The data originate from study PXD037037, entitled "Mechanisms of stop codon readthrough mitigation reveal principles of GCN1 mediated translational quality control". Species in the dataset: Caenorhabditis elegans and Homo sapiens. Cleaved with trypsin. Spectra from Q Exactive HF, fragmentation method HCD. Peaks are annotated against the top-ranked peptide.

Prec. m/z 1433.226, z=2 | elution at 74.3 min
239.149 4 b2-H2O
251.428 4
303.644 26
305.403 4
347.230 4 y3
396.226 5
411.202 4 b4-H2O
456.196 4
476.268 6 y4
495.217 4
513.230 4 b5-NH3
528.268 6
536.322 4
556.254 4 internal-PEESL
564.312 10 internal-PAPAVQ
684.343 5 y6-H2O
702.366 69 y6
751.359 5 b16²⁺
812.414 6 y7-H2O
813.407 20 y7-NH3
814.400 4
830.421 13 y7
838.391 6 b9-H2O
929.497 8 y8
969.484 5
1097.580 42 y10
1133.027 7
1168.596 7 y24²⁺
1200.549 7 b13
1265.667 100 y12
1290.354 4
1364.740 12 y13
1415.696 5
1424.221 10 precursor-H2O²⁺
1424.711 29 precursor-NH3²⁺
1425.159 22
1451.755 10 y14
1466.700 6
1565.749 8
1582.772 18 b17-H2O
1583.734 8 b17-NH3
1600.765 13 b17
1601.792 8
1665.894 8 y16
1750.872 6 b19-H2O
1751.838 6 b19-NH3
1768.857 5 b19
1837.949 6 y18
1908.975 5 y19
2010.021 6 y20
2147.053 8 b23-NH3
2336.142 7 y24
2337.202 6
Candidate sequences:
1) QKGDTPASATAGDTLSVPAPAVQPEESLK (0.99)
Chemical formula: C122H201N33O46; Monoisotopic mass: 2864.4403 Da; Share of listed intensity explained: 78%; Backbone bonds with an ion: 14 of 28; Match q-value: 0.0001; Protein: Isoform 2 of MICOS complex subunit MIC60 (IMMT, Q16891-2); Protein's organism: Homo sapiens; Measured neutral mass: 2864.437 Da; Order not fixed by the main ion series: Q1-T5, P6-A9, G12-D13, T14-L15, P18-A19, P20-A21, P24-E25, S27-K29